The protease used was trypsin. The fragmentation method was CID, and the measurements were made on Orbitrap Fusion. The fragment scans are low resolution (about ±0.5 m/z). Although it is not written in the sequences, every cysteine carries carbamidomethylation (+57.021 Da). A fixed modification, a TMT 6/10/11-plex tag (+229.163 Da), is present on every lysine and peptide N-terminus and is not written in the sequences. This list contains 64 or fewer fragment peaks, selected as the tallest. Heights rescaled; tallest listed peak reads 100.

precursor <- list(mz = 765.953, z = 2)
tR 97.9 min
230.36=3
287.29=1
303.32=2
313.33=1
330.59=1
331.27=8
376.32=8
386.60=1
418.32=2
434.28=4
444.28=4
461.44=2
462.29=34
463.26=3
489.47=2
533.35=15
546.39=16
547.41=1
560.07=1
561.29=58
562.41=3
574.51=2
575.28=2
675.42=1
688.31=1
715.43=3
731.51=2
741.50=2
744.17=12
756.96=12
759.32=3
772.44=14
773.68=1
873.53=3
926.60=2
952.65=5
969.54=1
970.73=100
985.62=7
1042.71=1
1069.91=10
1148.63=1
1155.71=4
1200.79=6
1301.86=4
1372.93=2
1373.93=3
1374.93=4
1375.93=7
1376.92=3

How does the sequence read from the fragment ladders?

A precursor at m/z 765.953 with charge 2+ means a neutral mass of 1529.891 Da.

The y ions, taken from the C-terminus, build up from water plus a proton (19.018):
y1 376.32: +357.30 = K(+229.16)
y2 489.47: +113.15 = L/I
y3 546.39: +56.92 = G
y4 675.42: +129.03 = E
y5 772.44: +97.02 = P
y6 873.53: +101.09 = T
y7 970.73: +97.20 = P
y8 1069.91: +99.18 = V
y9 1200.79: +130.88 = M
Last y ion to MH+: 330.11 = T with the terminal +229.16

Here is the b series, read from the N-terminus and starting from a proton (1.007):
b1 331.27: +330.26 = T with the terminal +229.16
b2 462.29: +131.02 = M
b3 561.29: +99.00 = V
b(n) 985.62: +424.33 = residues not identified by this step
b(n) 1155.71: +170.09 = possibly A + V, or G + L/I (order not shown)
From the final b ion to the whole peptide (MH+ minus water): 357.18 = K(+229.16)

Match = TMVPTPEGLK, mass (calc.) = 1529.889 Da. The ladders do not distinguish L from I.

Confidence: almost certain
Fragment ions: 970.73 y_7, 561.29 b_3, 462.29 b_2, 546.39 y_3, 533.35 a_3, 772.44 y_5, 756.96 p-H2O^2, 1069.91 y_8, 376.32 y_1, 331.27 b_1, 985.62 b_7, 1200.79 y_9, 952.65 y_7-H2O, 1155.71 b_9, 434.28 a_2, 444.28 b_2-H2O, 562.41 b_3 13C, 873.53 y_6, 463.26 b_2 13C, 731.51 a_5, 741.50 b_5-H2O, 489.47 y_2, 675.42 y_4, 547.41 y_3 13C